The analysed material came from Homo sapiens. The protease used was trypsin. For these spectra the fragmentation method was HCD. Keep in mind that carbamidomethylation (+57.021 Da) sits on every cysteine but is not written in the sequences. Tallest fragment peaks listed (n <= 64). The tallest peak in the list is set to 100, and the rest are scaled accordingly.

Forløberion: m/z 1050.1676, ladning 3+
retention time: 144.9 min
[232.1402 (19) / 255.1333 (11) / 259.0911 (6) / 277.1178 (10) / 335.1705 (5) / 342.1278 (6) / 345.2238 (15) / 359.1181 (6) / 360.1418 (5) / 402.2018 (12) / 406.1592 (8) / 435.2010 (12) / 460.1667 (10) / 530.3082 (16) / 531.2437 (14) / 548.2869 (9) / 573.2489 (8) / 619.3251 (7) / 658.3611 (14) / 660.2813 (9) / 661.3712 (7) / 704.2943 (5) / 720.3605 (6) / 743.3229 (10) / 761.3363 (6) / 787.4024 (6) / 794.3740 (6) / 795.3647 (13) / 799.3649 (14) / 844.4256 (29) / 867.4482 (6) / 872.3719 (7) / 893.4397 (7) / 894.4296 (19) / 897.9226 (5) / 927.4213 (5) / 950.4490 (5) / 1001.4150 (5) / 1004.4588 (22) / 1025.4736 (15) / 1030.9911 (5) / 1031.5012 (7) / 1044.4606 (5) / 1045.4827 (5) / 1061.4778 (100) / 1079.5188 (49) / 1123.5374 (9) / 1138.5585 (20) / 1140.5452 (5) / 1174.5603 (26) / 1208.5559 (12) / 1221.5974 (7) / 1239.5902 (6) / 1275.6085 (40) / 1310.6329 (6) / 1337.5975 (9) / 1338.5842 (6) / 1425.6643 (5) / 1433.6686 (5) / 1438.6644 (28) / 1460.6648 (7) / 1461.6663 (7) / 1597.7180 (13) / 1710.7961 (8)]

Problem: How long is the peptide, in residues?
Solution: Number of residues: 30.

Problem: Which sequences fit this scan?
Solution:
#1 VASGN(+0.98)DHLVMLTADGDLYTLGCGEQGQLGR 99%

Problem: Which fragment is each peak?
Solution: y2 = 232.1402 | y3 = 345.2238 | int ADGD = 359.1181 | y5 = 530.3082 | y10^2 = 531.2437 | y6 = 658.3611 | y7 = 787.4024 | b8 = 795.3647 | b16^2 = 799.3649 | y8 = 844.4256 | b9 = 894.4296 | y9 = 1004.4588 | b10 = 1025.4736 | y10-NH3 = 1044.4606 | y10 = 1061.4778 | b11 = 1138.5585 | y11 = 1174.5603 | b12-H2O = 1221.5974 | b12 = 1239.5902 | y12 = 1275.6085 | b13 = 1310.6329 | b26^2 = 1338.5842 | b14 = 1425.6643 | y13 = 1438.6644 | b16 = 1597.7180 | b17 = 1710.7961